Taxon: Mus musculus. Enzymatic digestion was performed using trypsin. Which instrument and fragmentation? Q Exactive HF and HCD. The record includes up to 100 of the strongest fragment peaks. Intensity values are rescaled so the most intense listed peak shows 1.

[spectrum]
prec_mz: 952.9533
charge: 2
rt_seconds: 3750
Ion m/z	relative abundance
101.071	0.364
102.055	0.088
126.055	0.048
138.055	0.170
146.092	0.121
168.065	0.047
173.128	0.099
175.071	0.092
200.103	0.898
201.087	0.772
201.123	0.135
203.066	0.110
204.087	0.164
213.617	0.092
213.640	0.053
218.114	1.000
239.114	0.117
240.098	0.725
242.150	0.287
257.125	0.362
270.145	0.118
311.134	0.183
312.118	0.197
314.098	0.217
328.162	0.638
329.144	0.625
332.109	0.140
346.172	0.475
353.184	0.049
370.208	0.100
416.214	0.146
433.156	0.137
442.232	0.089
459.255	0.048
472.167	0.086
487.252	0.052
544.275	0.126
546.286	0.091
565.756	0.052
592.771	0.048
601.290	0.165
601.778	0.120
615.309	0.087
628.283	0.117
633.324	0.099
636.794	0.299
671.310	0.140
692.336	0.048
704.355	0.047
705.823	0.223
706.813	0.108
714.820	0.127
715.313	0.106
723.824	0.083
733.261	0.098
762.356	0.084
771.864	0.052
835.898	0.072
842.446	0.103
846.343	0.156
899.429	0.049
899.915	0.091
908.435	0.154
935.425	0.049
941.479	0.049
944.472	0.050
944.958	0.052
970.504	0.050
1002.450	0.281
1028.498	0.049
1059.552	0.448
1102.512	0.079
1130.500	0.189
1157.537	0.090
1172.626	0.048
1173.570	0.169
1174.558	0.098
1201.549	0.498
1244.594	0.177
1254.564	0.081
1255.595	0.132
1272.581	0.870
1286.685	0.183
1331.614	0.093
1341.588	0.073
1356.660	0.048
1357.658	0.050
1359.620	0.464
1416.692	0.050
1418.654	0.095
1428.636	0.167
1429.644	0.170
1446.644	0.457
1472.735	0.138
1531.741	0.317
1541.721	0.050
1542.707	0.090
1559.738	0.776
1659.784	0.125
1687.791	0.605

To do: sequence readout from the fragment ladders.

Neutral mass 1903.892 Da (precursor m/z 952.9533, 2+).

From a start of water plus a proton (19.018), the y ions read from the C-terminal end:
y2 218.114: +199.096 = possibly A + Q
y3 346.172: +128.058 = Q
y4 459.255: +113.083 = L/I
y5 546.286: +87.031 = S
y6 633.324: +87.038 = S
y7 704.355: +71.031 = A
y ion 1059.552: +355.197 = a gap of unknown composition
y ion 1172.626: +113.074 = L/I
y ion 1286.685: +114.059 = N
y ion 1472.735: +186.050 = possibly A + D, or E + G
End of the y ladder to MH+: 432.16 = a gap of unknown composition

b-ion ladder, read starting at the N-terminus, from a single proton (1.007):
b2 203.066: +202.059 = possibly A + M, or C + V, or D + S
b3 332.109: +129.043 = E
b4 433.156: +101.047 = T
b ion 733.261: +300.105 = possibly H + Y, or N + W
b ion 846.343: +113.082 = L/I
b ion 1002.450: +156.107 = R
b ion 1130.500: +128.050 = Q
b ion 1201.549: +71.049 = A
b ion 1272.581: +71.032 = A
b ion 1359.620: +87.039 = S
b ion 1446.644: +87.024 = S
b ion 1559.738: +113.094 = L/I
b ion 1687.791: +128.053 = Q
The whole peptide (MH+ - H2O) lies 199.10 above the last b ion, matching possibly A + Q

Putting the steps together: [gap 202.059]ET[gap 186.050]NLRQAASSLQ[gap 199.096]. This is not a full sequence. Mass does not tell L from I, so L stands for either.

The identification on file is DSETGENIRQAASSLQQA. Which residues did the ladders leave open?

- DS: calculated 202.059, observed 202.059
- GE: calculated 186.064, observed 186.050
- QA: calculated 199.096, observed 199.096
Calculated mass 1903.887 Da; observed 1903.892 Da.

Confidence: near certain, 99%
Ion assignments: 101.07 Q immonium, 102.06 E immonium, 173.13 SL-CO internal, 175.07 a2+, 200.10 y2-H2O+, 201.09 y2-NH3+, 201.12 SL internal, 203.07 b2+, 218.11 y2+, 242.15 LQ internal, 257.13 QQ internal, 314.10 b3-H2O+, 328.16 y3-H2O+, 329.14 y3-NH3+, 332.11 b3+, 346.17 y3+, 370.21 LQQ internal, 416.21 SSLQ internal, 433.16 b4+, 442.23 y4-NH3+, 459.26 y4+, 472.17 b5-H2O+, 546.29 y5+, 565.76 b10++, 592.77 b11-NH3++, 615.31 y6-H2O+, 628.28 b12-NH3++, 633.32 y6+, 636.79 b12++, 671.31 b13-H2O++, 704.36 y7+, 714.82 b14-H2O++, 715.31 b14-NH3++, 723.82 b14++, 733.26 b7+, 771.86 b15-NH3++, 846.34 b8+, 899.43 b17-H2O++, 899.92 b17-NH3++, 908.44 b17++, 1002.45 b9+, 1059.55 y10+, 1102.51 a10+, 1130.50 b10+, 1172.63 y11+, 1201.55 b11+, 1254.56 b12-H2O+, 1272.58 b12+, 1286.69 y12+, 1331.61 a13+, 1341.59 b13-H2O+, 1359.62 b13+, 1418.65 a14+, 1428.64 b14-H2O+, 1429.64 b14-H2O+ iso1, 1446.64 b14+, 1472.74 y14+, 1531.74 a15+, 1541.72 b15-H2O+, 1542.71 b15-NH3+, 1559.74 b15+, 1659.78 a16+, 1687.79 b16+